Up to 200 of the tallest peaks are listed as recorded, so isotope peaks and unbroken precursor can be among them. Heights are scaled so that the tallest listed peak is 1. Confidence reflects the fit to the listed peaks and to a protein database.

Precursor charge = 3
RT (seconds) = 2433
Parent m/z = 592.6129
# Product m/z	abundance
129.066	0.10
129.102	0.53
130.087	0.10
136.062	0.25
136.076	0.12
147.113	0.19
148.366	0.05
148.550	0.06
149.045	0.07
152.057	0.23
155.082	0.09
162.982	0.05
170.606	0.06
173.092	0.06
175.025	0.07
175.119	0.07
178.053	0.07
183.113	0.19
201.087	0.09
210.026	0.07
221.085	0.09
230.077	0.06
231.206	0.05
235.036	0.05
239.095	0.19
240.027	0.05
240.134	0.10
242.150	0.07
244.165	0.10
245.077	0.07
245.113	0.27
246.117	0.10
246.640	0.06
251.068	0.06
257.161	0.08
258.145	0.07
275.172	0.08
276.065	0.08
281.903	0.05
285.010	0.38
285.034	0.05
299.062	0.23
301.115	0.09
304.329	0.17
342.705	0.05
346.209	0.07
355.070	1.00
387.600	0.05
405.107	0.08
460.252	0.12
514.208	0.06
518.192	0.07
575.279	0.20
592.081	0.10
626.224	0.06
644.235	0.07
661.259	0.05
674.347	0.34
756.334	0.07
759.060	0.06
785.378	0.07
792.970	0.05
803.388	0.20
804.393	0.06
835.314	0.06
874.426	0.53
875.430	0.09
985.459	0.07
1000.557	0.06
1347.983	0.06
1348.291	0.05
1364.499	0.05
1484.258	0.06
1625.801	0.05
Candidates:
1. QKC(+57.02)DELQAEVDNAQK (confidence 99%)
Chemical formula: C71H118N22O29S
Calculated monoisotopic mass: 1774.8156 Da
Share of listed intensity explained: 38%
Backbone bonds with an ion: 10 of 14
Residues whose order the peaks leave open: Q1-K2, C3-E5, L6-Q7
Fragment ions: [(129.10, "y1-18"), (874.43, "y8"), (674.35, "y6"), (803.39, "y7"), (575.28, "y5"), (147.11, "y1"), (460.25, "y4"), (240.13, "b2-17"), (130.09, "y1-17"), (301.12, "internal DNA"), (875.43, "y8 M+1"), (257.16, "b2"), (275.17, "y2"), (405.11, "internal C(+57.02)DE"), (756.33, "b6-18"), (644.24, "b5-17"), (258.15, "y2-17"), (346.21, "y3"), (518.19, "internal C(+57.02)DEL"), (985.46, "y9-17"), (785.38, "y7-18"), (804.39, "y7 M+1"), (514.21, "b4-18"), (661.26, "b5")]

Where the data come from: Enzyme used for proteolysis: trypsin. Acquisition was done on Q Exactive.